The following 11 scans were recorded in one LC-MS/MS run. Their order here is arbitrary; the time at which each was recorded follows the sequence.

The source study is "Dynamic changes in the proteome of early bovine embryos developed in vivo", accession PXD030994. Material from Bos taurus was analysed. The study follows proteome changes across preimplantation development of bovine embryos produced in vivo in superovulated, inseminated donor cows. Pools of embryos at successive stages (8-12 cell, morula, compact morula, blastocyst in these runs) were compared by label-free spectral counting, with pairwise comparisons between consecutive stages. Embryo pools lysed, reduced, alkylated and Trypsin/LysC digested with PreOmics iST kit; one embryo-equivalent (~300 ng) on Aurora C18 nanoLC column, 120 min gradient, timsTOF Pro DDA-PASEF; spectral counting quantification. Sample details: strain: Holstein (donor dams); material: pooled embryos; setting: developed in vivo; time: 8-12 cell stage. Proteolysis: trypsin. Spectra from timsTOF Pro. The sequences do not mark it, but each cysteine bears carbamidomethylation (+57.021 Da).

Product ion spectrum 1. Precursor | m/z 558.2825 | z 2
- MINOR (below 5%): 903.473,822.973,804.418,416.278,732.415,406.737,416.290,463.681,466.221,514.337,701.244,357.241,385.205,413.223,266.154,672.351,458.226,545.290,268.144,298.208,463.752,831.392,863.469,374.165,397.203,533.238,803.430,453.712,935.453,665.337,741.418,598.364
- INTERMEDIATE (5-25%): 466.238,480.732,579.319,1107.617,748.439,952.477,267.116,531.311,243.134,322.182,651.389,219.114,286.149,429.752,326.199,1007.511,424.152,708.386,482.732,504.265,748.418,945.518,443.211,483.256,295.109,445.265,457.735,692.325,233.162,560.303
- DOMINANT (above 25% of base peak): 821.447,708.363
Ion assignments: LE internal (243.134); a(2) (267.116); y(2)-NH3 (286.149); b(2) (295.109); y(3) (466.238); y(4) (579.319); y(5) (708.363); y(6)-H2O (803.430); y(6)-NH3 (804.418); y(6) (821.447); y(7)-NH3 (935.453); y(7) (952.477)
Sequences that fit: {"YMLELYQR": "very high"}
Eluted at 52.4 min

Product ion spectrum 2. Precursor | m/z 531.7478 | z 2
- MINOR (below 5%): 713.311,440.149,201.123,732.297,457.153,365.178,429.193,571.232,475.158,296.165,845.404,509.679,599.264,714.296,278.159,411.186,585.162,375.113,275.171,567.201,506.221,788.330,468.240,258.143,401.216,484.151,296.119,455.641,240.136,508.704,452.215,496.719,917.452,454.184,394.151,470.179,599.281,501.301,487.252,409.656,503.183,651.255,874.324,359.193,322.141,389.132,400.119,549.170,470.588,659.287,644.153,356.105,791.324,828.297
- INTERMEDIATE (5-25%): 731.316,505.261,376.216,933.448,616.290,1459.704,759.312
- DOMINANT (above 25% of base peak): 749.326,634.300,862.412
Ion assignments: y(2)-NH3 (258.143); y(2) (275.171); y(3)-NH3 (359.193); y(3) (376.216); b(4)-H2O (411.186); b(4) (429.193); y(4)-H2O (487.252); y(4) (505.261); y(5)-H2O (616.290); y(5) (634.300); y(6)-H2O (731.316); y(6)-NH3 (732.297); y(6) (749.326); b(7) (788.330); y(7) (862.412); y(8) (933.448)
Sequences that fit: {"EALDEETQK": "very high"}
Eluted at 7.5 min

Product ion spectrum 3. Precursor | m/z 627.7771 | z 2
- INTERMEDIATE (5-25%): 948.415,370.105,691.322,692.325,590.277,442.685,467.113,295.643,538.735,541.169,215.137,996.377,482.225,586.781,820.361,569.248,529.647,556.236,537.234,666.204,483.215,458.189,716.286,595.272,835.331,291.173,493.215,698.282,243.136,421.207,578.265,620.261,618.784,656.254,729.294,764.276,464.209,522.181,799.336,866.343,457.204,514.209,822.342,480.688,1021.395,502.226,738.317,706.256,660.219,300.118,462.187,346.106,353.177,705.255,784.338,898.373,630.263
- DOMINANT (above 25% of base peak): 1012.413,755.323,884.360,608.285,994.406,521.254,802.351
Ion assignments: a(2) (215.137); b(2) (243.136); y(6)-H2O(2+) (295.643); b(3)-H2O (353.177); y(8)(2+) (442.685); b(4)-H2O (482.225); b(4)-NH3 (483.215); y(5) (521.254); y(6)-H2O (590.277); y(6) (608.285); y(7)-CH4SO (691.322); b(6)-H2O (716.286); y(7) (755.323); y(8)-CH4SO (820.361); b(7) (835.331); y(8)-H2O (866.343); y(8) (884.360); y(9)-CH4SO (948.415); y(9)-H2O (994.406); y(9) (1012.413); b(9) (1021.395)
Sequences that fit: {"ELQEM(+15.99)STEGSK": "very high"}
Eluted at 1.0 min

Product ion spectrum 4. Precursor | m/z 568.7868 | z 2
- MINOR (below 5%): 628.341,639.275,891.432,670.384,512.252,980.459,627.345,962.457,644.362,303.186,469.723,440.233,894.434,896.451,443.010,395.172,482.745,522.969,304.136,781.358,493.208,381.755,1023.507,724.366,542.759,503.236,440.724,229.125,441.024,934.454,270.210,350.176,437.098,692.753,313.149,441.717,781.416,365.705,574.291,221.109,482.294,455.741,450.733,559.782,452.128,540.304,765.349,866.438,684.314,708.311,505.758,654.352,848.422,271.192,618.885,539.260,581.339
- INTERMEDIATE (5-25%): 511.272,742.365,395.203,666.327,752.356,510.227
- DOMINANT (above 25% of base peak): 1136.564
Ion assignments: y(3) (395.203); y(4)-NH3 (493.208); y(4) (510.227); y(8)(2+) (511.272); p-H2O(2+) (559.782); b(5) (627.345); y(5) (639.275); b(6)-H2O (724.366); b(6) (742.365); y(6) (752.356); y(7)-NH3 (891.432); a(8) (934.454); b(8) (962.457); p (1136.564)
Sequences that fit: {"DLRLEDYGR": "very high"}
Eluted at 33.1 min

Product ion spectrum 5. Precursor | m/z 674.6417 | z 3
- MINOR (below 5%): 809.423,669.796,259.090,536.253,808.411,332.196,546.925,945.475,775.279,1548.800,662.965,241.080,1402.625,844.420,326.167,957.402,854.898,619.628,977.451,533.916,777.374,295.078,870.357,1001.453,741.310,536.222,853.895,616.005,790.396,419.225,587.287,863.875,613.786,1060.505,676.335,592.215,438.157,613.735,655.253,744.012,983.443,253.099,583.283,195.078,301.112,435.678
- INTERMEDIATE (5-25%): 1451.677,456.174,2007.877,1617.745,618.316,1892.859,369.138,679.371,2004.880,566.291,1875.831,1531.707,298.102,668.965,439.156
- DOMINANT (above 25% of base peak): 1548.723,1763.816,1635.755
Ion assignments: b(2)-H2O (241.080); b(2) (259.090); b(3)-H2O (298.102); PLD internal (326.167); y(3) (332.196); b(4)-H2O (369.138); y(4) (419.225); b(5)-H2O (456.174); y(5) (566.291); p-NH3(3+) (668.965); y(11)(2+) (669.796); y(6) (679.371); y(7)-H2O (790.396); y(7) (808.411); y(15)(2+) (853.895); y(8) (945.475); y(9) (1060.505); y(12) (1451.677); y(13)-NH3 (1531.707); y(13) (1548.723); y(14)-H2O (1617.745); y(14) (1635.755); y(16) (1763.816); b(17) (1875.831); y(17) (1892.859)
Sequences that fit: {"EEGASPLDYDHELFSNAK": "very high"}
Eluted at 62.8 min

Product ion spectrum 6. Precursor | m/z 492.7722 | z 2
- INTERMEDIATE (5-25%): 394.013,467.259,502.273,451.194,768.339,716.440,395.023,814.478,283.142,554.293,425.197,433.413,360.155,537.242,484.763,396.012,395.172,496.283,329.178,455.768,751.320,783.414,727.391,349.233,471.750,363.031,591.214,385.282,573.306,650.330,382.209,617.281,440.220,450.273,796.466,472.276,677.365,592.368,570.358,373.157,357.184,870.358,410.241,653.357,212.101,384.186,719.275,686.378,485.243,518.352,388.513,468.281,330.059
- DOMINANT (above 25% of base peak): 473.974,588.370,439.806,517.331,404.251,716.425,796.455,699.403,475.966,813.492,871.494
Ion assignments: GGP internal (212.101); GPQ internal (283.142); y(4) (404.251); PQAI internal (410.241); b(6)-NH3 (451.194); y(5) (517.331); y(6)-H2O (570.358); y(6) (588.370); b(8)-H2O (650.330); y(7)-NH3 (699.403); y(7) (716.425); y(8)-NH3 (796.455); y(8) (813.492)
Sequences that fit: {"GGGPQAISIGK": "very high"}
Eluted at 23.1 min

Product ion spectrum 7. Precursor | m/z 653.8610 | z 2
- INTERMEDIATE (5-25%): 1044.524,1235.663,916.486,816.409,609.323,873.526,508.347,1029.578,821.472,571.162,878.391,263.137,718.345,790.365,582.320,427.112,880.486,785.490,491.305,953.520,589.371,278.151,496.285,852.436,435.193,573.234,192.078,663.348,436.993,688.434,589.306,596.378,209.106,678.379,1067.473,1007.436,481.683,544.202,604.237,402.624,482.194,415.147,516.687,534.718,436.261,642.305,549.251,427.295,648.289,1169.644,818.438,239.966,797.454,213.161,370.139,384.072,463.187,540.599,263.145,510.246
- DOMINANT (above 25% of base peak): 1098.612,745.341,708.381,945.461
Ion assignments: b(2) (209.106); y(2) (278.151); b(4) (435.193); PVVVL internal (508.347); y(5) (589.371); y(11)-H2O(2+) (609.323); y(6) (688.434); b(7) (718.345); y(7) (785.490); b(9) (916.486); b(10) (1029.578); y(10) (1098.612); y(11) (1235.663)
Sequences that fit: {"AHPESPVVVLMK": "very high"}
Eluted at 41.9 min

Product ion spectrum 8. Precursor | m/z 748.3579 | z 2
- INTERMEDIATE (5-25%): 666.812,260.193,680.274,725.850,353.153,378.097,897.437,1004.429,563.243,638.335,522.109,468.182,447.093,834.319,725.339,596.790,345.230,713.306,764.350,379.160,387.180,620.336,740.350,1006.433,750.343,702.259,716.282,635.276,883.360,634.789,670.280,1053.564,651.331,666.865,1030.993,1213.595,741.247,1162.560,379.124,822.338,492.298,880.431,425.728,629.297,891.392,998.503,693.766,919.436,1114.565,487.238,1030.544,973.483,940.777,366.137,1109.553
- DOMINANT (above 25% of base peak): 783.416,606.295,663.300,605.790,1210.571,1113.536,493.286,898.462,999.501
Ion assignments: y(3) (345.230); TNY internal (379.160); y(4) (492.298); y(10)-H2O(2+) (596.790); y(10)(2+) (605.790); y(10)(2+) M+1 (606.295); y(11)(2+) (663.300); b(7) (713.306); y(6) (783.416); y(7)-NH3 (880.431); y(8) (998.503); b(9) (1004.429); y(9) (1113.536); y(10) (1210.571)
Sequences that fit: {"GLDPDTNYQFAVR": "very high"}
Eluted at 54.5 min

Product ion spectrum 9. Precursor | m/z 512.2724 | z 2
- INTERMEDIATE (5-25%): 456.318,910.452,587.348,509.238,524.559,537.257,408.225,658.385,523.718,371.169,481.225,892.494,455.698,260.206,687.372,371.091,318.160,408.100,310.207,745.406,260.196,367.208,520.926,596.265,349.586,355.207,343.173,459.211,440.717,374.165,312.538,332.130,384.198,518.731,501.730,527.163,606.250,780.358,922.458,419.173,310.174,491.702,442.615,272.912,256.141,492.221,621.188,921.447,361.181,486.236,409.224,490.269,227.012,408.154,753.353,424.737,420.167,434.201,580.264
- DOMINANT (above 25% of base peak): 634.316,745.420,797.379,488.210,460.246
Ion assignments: y(2) (260.196); b(4)-H2O (419.173); y(4) (456.318); y(5) (587.348); y(6) (658.385); y(7) (745.420); y(8) (892.494)
Sequences that fit: {"MFSAMPVIK": "very high"}
Eluted at 57.0 min

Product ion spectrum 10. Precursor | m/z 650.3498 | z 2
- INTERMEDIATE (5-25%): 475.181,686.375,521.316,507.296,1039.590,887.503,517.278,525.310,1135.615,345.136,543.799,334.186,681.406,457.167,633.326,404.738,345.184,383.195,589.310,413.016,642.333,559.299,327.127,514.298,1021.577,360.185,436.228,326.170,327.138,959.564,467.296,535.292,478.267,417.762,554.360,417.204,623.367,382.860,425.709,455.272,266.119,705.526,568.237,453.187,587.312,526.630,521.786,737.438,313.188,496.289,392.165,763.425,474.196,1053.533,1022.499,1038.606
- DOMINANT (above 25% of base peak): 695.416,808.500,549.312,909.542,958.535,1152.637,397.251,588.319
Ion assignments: NET-H2O internal (327.127); NET internal (345.136); y(3) (397.251); GLQH internal (436.228); y(8)(2+) (455.272); b(4)-H2O (474.196); b(4)-NH3 (475.181); y(4) (525.310); y(6) (695.416); y(7) (808.500); y(8) (909.542); y(9)-NH3 (1021.577); b(9)-H2O (1022.499); y(9) (1038.606); y(10)-NH3 (1135.615); y(10) (1152.637)
Sequences that fit: {"FNETIGLQHIK": "very high"}
Eluted at 37.4 min

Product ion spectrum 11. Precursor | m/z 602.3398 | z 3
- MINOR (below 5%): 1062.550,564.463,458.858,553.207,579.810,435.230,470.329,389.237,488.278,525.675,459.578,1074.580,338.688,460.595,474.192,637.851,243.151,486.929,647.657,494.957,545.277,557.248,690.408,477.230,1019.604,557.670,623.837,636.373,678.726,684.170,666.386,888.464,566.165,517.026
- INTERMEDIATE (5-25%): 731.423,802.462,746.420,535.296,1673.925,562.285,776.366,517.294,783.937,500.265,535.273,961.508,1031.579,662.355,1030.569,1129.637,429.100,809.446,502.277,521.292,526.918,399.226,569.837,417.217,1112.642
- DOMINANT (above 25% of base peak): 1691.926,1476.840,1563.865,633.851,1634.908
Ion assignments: b(7)(2+) (338.688); y(3) (389.237); SPLH internal (435.230); y(4)-NH3 (500.265); b(10)(2+) (502.277); y(4) (517.294); y(11)(2+) (633.851); y(6) (731.423); y(7) (802.462); y(15)-NH3(2+) (809.446); y(9) (1030.569); y(9) M+1 (1031.579); b(11) (1074.580); y(10) (1129.637); y(13) (1476.840); y(14) (1563.865); y(15) (1634.908); y(16)-H2O (1673.925); y(16) (1691.926)
Sequences that fit: {"LGASPLHVDLATLQELK": "very high"}
Eluted at 76.3 min